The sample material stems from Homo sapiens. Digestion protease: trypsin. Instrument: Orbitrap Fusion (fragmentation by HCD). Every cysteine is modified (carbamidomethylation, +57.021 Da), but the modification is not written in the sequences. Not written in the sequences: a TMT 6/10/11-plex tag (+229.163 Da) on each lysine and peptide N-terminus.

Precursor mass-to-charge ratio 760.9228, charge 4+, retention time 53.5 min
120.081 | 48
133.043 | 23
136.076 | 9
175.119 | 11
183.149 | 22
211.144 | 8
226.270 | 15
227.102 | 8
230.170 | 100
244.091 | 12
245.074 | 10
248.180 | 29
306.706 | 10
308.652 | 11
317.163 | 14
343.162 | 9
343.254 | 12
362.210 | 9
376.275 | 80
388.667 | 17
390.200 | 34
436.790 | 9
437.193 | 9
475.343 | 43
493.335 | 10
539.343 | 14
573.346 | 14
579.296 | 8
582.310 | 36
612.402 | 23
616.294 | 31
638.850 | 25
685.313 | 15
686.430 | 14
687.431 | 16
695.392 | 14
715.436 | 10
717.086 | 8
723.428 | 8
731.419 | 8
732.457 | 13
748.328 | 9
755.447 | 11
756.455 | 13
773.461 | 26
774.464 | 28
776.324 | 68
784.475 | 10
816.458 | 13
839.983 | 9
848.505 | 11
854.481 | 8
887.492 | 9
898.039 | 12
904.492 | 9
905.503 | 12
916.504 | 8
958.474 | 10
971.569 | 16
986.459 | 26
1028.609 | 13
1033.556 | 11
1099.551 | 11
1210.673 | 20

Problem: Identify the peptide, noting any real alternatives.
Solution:
- CPECPLLFVQKPELMQHVK	99%

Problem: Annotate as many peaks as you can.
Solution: {"230.170": "cleaved tag", "376.275": "y1", "776.324": "b4", "120.081": "imm. F", "475.343": "y2", "390.200": "b1", "616.294": "b3", "986.459": "b6", "133.043": "imm. C(cam)", "612.402": "y3", "183.149": "int(PL-CO)", "1210.673": "y8", "971.569": "y12++", "732.457": "int(FVQK)", "898.039": "y11++", "848.505": "y10++", "1099.551": "b7", "306.706": "y3++", "784.475": "y9++", "839.983": "y10-NH3++", "748.328": "a4", "362.210": "a1", "723.428": "y14+++", "854.481": "y5-NH3", "227.102": "int(PE)", "211.144": "int(PL)"}

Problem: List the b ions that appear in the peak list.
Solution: b1, b3, b4, b6 and b7.

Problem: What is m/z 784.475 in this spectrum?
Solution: You are looking at y9++ at m/z 784.475, which corresponds to the last 9 residues (KPELMQHVK), charge 2+.